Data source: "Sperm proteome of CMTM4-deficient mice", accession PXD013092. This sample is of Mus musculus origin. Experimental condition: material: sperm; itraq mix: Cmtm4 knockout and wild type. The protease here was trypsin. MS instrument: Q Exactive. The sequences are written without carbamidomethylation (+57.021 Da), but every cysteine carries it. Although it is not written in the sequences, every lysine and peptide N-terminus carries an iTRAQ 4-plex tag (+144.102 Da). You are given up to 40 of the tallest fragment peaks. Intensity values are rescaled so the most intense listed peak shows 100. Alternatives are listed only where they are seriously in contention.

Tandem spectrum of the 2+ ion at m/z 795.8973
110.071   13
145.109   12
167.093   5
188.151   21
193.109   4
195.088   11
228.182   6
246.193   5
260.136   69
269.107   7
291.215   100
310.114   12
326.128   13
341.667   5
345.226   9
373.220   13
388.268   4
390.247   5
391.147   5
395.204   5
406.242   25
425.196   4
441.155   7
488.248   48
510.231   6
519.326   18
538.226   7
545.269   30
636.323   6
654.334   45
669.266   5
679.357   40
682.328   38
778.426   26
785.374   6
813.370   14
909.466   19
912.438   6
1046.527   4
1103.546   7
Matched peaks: {"y1 +K": 291.22, "y2 +D": 406.24, "y3 +L": 519.33, "y4 +C": 679.36, "y5 +V": 778.43, "y6 +M": 909.47, "y7 +H": 1046.53, "y8 +G": 1103.55, "b1 +D": 260.14, "b2 +I": 373.22, "b3 +D": 488.25, "b4 +G": 545.27, "b5 +H": 682.33, "b5++": 341.67, "b6 +M": 813.37, "b7 +V": 912.44, "a2": 345.23, "a5": 654.33, "a6": 785.37, "internal GH-CO": 167.09, "internal GH": 195.09, "internal HM": 269.11, "internal DGH": 310.11, "internal GHM": 326.13, "internal MVC": 391.15, "internal GHMV": 425.20, "internal DGHM": 441.16, "H immonium": 110.07, "intact tag": 145.11}
Best candidate: DIDGHMVCLDK, 99%
Cleavages seen: 10 of 10
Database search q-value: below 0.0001
Protein's organism: Mus musculus